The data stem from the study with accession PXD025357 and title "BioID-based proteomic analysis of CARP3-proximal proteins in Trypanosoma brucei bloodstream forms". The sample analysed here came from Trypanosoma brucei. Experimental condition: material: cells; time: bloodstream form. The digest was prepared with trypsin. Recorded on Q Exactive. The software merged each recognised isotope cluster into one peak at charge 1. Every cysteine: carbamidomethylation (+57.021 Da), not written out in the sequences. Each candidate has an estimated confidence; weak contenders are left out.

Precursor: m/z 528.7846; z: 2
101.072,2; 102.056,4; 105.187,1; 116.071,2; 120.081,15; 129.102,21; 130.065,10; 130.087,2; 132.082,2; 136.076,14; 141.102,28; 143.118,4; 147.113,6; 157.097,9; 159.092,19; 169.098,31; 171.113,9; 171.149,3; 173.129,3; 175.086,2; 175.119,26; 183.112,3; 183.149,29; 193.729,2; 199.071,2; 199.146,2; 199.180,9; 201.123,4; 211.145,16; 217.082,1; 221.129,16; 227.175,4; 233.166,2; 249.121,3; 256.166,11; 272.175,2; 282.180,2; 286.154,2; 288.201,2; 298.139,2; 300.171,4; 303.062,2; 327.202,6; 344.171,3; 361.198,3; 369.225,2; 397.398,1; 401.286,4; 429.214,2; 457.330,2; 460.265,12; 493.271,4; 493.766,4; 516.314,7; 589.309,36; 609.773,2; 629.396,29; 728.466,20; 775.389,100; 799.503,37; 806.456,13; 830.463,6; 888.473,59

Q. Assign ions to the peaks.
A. y1 = 175.119, y2 = 361.198, y3 = 460.265, y4 = 589.309, y5 = 775.389, y6 = 888.473, y7^2 = 493.271, b2 = 169.098, b3 = 282.180, y2-17 = 344.171, y4-18^2 = 286.154, a2 = 141.102, int PL-28 = 183.149, int PL = 211.145, int LW-28 = 272.175, int LW = 300.171, int LWE = 429.214, Imm-E = 102.056, Imm-W = 159.092

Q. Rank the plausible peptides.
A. APLWEVWR, very high

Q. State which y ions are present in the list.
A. y1, y2, y3, y4, y5, y6 and y7.

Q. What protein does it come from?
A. ARMET C-terminal domain-containing protein (Tb05.30H13.70, Q57VE7), residues 88 to 95.

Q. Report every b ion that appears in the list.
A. b2 and b3.